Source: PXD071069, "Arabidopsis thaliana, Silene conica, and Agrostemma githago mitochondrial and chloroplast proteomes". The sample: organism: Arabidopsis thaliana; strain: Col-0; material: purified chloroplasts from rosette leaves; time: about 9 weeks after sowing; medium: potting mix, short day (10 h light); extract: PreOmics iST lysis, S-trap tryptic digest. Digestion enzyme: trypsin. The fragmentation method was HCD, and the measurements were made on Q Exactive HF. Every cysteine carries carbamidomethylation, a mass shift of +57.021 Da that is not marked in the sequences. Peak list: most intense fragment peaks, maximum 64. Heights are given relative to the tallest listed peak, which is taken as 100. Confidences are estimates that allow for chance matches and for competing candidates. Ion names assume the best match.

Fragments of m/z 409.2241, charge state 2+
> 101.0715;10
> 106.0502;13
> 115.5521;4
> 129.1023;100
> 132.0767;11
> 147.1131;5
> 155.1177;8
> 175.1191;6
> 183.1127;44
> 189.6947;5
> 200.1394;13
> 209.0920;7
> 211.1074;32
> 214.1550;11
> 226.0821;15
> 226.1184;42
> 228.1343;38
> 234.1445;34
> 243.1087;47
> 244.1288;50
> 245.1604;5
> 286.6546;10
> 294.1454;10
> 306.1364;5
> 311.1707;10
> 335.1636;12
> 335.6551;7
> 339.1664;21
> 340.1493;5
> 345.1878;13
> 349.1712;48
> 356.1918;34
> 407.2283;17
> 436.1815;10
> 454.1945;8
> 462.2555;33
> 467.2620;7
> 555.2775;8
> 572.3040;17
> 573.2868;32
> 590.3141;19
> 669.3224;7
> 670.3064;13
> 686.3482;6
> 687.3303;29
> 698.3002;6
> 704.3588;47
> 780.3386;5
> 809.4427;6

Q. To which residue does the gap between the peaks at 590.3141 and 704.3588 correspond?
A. The residue matching the gap of 114.0447 is asparagine (N), residue mass 114.0429.

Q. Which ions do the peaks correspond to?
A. 106.0502 y1 | 234.1445 y2 | 349.1712 y3 | 462.2555 y4 | 590.3141 y5 | 704.3588 y6 | 228.1343 b2 | 356.1918 b3 | 572.3040 y5-H2O | 573.2868 y5-NH3 | 286.6546 y5-H2O^2 | 686.3482 y6-H2O | 687.3303 y6-NH3 | 211.1074 b2-NH3 | 339.1664 b3-NH3 | 200.1394 a2 | 243.1087 int NQ | 244.1288 int DK | 101.0715 imm. Q

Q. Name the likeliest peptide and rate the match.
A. LNQIDKS (prob. 0.99)

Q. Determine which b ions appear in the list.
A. b2 and b3.

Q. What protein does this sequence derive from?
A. Transmembrane protein (AN1_LOCUS21006, A0A654FXJ4, Arabidopsis thaliana), residues 123 to 129; number of other genes with the same peptide: 1.

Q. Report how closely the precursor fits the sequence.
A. The theoretical m/z is 409.2243, which gives an error of -0.6 ppm.

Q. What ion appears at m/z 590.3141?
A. What appears at m/z 590.3141 is y5, namely the last 5 residues (QIDKS), charge 1+.